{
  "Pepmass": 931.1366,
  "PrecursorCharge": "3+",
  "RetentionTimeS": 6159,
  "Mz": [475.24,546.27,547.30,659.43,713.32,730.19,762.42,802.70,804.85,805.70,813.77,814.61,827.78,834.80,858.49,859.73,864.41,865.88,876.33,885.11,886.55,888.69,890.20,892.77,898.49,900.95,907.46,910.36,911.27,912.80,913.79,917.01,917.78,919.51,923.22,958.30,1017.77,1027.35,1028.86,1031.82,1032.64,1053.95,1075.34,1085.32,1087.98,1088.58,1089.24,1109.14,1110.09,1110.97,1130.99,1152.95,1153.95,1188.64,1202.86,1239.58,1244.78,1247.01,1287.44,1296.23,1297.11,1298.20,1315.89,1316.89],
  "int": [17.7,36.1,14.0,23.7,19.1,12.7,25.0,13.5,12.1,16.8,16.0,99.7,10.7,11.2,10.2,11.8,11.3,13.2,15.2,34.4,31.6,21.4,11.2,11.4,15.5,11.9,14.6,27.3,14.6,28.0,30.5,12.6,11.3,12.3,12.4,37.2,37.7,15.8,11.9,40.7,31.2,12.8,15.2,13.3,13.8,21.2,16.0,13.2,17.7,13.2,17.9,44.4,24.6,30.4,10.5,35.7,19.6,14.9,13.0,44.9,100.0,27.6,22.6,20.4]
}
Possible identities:
- AQDTAELFFEDVRLPANALLGEENK via the M+1 peak 35%
- AQDTAELFFEDVRLPAN(deam)ALLGEENK 5%
- another sequence or form 60%
Fragment ions, taking the likeliest candidate: 958.30 y17(2+) | 1031.82 y18(2+) | 1087.98 y19(2+) | 1152.95 y20(2+) | 1296.23 y23(2+) | 876.33 b8

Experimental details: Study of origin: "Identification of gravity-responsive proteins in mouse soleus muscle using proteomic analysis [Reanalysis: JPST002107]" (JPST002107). The biological source of the sample is Mus musculus. The proteins had been digested by trypsin. Fragmentation by CID; spectra measured on LTQ Orbitrap Elite. Fragments were measured at unit resolution, so match them within 0.5 m/z.